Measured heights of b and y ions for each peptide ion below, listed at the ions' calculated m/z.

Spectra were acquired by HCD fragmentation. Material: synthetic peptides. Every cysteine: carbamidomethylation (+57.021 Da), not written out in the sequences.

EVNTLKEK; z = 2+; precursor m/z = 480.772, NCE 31
<mz>147.113</mz><i>35</i> = y1
<mz>229.118</mz><i>29</i> = b2
<mz>276.155</mz><i>12</i> = y2
<mz>404.250</mz><i>34</i> = y3
<mz>416.250</mz><i>9</i> = y7^2+
<mz>517.334</mz><i>31</i> = y4
<mz>618.382</mz><i>50</i> = y5
<mz>732.425</mz><i>100</i> = y6

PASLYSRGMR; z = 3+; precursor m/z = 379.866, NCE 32
<mz>169.097</mz><i>73</i> = b2
<mz>175.119</mz><i>100</i> = y1
<mz>256.129</mz><i>8</i> = b3
<mz>303.661</mz><i>3</i> = y5^2+
<mz>306.159</mz><i>52</i> = y2
<mz>363.181</mz><i>10</i> = y3
<mz>369.213</mz><i>45</i> = b4
<mz>385.192</mz><i>8</i> = y6^2+
<mz>441.734</mz><i>8</i> = y7^2+
<mz>485.250</mz><i>58</i> = y8^2+
<mz>519.282</mz><i>71</i> = y4
<mz>520.769</mz><i>100</i> = y9^2+
<mz>532.277</mz><i>7</i> = b5
<mz>606.314</mz><i>31</i> = y5
<mz>619.309</mz><i>8</i> = b6
<mz>769.377</mz><i>24</i> = y6
<mz>775.410</mz><i>4</i> = b7
<mz>882.461</mz><i>15</i> = y7

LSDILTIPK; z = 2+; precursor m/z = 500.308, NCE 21
<mz>201.123</mz><i>57</i> = b2
<mz>244.166</mz><i>39</i> = y2
<mz>316.150</mz><i>23</i> = b3
<mz>357.250</mz><i>8</i> = y3
<mz>429.234</mz><i>18</i> = b4
<mz>443.766</mz><i>3</i> = y8^2+
<mz>458.297</mz><i>20</i> = y4
<mz>542.318</mz><i>7</i> = b5
<mz>571.381</mz><i>44</i> = y5
<mz>643.366</mz><i>7</i> = b6
<mz>684.465</mz><i>16</i> = y6
<mz>756.450</mz><i>5</i> = b7
<mz>799.492</mz><i>100</i> = y7
<mz>886.524</mz><i>69</i> = y8